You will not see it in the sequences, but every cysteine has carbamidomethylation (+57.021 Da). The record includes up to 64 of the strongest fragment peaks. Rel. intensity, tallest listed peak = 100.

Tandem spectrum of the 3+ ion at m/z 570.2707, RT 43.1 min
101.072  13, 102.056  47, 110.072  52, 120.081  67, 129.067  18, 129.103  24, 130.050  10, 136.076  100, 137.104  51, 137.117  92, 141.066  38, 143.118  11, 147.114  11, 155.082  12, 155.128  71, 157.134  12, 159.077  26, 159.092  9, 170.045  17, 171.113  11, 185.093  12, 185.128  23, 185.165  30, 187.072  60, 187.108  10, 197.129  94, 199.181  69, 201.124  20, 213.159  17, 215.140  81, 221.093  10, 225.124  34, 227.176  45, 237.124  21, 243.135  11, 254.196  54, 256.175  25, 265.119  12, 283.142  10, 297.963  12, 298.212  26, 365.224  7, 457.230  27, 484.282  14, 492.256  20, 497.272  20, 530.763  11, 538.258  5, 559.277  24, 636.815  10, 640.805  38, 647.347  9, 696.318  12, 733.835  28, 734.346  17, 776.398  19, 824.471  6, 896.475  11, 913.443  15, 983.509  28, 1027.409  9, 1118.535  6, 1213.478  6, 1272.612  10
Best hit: ELGEYGFHEYTEVK[+8.0142] (prob. 0.99)
Chemical formula: C72[13C]6H109N15[15N]2O26
Calculated monoisotopic mass: 1707.7872 Da
Cleavages seen: 10 of 13
From protein: Aldehyde dehydrogenase 1A1 (ALDH1A1, P00352)
Position in protein: 477-490
Precursor neutral mass: 1707.790 Da
Peak assignments: 155.128 y1+, 254.196 y2+, 484.282 y4+, 647.347 y5+, 776.398 y6+, 913.443 y7+, 457.230 y7++, 530.763 y8++, 559.277 y9++, 640.805 y10++, 733.835 y12++, 243.135 b2+, 137.117 y1-H2O+, 365.224 y3-H2O+, 696.318 y11-H2O++, 225.124 b2-H2O+, 102.056 a1+, 215.140 a2+, 143.118 internal LG-CO, 159.077 internal GE-CO, 171.113 internal LG, 187.072 internal GE, 221.093 internal YG, 237.124 internal YT-CO, 265.119 internal YT, 110.072 imm. H, 120.081 imm. F, 136.076 imm. Y

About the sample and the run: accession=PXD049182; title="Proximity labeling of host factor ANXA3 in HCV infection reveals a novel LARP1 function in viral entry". SILAC-labeled Huh7.5 cells, biotin labeling, streptavidin pull-down of mixed light/heavy lysates, SDS-PAGE and in-gel trypsin digestion; nanoAcquity C18 60 min gradient, Q Exactive DDA top15 HCD. Recorded for this sample: organism: Homo sapiens; hepatitis C virus; strain: Huh7.5; material: cell lysate streptavidin pull-down; extract: biotinylated proteins, streptavidin enrichment, in-gel trypsin digest. The digestion used trypsin. For these measurements the instrument was Q Exactive and fragmentation was done by HCD.